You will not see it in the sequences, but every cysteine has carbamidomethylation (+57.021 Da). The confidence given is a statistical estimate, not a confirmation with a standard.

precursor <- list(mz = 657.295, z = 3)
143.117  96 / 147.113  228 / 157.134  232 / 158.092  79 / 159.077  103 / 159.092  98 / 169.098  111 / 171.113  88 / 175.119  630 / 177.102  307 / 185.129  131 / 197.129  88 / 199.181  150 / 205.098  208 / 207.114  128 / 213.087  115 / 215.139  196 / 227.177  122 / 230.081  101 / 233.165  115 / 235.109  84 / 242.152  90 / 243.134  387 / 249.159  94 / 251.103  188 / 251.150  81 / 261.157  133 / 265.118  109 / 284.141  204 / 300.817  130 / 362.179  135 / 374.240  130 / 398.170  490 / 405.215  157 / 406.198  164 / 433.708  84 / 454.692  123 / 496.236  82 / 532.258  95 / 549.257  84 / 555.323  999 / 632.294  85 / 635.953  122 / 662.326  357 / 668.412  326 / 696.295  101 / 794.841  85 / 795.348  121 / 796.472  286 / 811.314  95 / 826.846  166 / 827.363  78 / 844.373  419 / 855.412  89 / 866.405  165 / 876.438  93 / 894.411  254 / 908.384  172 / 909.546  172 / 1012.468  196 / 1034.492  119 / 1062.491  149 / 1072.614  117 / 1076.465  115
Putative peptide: GFIGPGIDVPAPDM[Oxidation]STGER with a potassium ion in place of a proton (+37.956 Da) (unlocalised)
Match confidence: 0.90
Runners-up: -
Labelled peaks:
158.09 y1-NH3
175.12 y1
177.10 a2
205.10 b2
454.69 y8++
549.26 y5
632.29 y6-CH4SO
696.30 y6
795.35 b8
811.31 y7
826.85 y16++
844.37 y8-CH4SO
894.41 b9
908.38 y8
1012.47 y10-CH4SO
1062.49 b11
1076.47 y10

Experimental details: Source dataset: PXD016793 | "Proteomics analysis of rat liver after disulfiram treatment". organism=Rattus norvegicus. The protein sample was treated with trypsin for digestion. Instrument = Q Exactive; fragmentation = HCD.